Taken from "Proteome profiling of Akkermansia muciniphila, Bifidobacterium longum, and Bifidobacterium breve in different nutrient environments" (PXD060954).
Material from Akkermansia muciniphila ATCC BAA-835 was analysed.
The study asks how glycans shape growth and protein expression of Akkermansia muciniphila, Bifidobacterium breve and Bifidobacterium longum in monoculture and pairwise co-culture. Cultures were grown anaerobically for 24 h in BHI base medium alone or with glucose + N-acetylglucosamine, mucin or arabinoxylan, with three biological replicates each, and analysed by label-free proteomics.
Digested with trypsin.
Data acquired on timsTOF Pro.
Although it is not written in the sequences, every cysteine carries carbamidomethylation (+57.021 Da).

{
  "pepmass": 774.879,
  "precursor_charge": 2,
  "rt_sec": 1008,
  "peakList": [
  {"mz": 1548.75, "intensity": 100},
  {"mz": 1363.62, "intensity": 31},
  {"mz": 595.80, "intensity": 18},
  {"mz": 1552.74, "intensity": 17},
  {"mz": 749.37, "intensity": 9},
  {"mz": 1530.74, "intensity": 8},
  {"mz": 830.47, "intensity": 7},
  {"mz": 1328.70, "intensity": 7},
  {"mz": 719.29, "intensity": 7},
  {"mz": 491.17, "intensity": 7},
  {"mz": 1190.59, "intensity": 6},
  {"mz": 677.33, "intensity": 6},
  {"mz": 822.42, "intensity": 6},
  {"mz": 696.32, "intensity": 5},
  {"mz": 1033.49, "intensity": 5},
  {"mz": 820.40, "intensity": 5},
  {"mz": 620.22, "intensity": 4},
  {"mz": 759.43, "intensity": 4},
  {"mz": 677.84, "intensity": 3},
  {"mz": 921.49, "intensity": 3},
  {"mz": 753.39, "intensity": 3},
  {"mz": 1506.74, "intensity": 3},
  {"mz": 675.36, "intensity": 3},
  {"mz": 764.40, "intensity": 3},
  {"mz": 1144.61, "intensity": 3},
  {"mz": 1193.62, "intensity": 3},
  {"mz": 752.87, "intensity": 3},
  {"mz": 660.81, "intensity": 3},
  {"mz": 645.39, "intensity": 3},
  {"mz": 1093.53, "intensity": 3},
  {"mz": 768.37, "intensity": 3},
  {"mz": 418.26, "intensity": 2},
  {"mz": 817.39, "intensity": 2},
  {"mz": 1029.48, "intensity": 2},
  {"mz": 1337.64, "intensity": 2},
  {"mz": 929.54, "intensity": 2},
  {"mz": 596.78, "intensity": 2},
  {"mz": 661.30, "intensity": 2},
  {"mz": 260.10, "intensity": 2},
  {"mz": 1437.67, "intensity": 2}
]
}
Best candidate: PDYDEVANLNSIAK (prob. 90%)
Mods: none
Matched intensity: 44%
Cleavages seen: 6 of 13
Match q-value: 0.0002
Termini: one end was not made by the enzyme
Stretches of unproven order: P1-D4, L9-N10, S11-K14
Labelled peaks: 418.26 (y4) | 491.17 (b4) | 620.22 (b5) | 645.39 (y6) | 719.29 (b6) | 759.43 (y7) | 830.47 (y8) | 929.54 (y9) | 1548.75 (prec)